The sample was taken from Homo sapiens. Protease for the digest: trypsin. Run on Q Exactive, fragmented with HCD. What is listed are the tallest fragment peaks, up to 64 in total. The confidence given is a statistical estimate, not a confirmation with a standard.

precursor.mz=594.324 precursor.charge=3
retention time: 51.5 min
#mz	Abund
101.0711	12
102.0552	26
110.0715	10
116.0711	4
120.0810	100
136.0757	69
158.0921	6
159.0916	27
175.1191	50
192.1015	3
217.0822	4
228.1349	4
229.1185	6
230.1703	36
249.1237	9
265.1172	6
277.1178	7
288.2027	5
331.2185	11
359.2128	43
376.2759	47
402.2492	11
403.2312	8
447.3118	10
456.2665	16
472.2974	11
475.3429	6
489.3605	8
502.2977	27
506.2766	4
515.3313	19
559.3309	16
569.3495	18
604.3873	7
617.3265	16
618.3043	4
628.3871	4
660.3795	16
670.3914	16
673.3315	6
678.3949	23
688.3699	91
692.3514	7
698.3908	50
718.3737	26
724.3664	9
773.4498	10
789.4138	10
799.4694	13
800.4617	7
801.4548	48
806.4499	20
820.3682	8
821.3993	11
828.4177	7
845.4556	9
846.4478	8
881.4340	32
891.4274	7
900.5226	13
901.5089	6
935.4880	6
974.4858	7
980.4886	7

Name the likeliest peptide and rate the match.
[TMT6plex]-ELSELVYTDVLDR, probability 99%

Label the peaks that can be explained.
688.3699 (b4); 136.0757 (Y immonium); 175.1191 (y1); 801.4548 (b5); 359.2128 (b1); 230.1703 (whole tag); 881.4340 (y7); 502.2977 (y4); 102.0552 (E immonium); 718.3737 (y6); 660.3795 (a4); 617.3265 (y5); 559.3309 (b3); 900.5226 (b6); 472.2974 (b2); 331.2185 (a1); 403.2312 (y3); 265.1172 (internal-YT); 158.0921 (y1-NH3); 229.1185 (internal-LD); 217.0822 (internal-SE)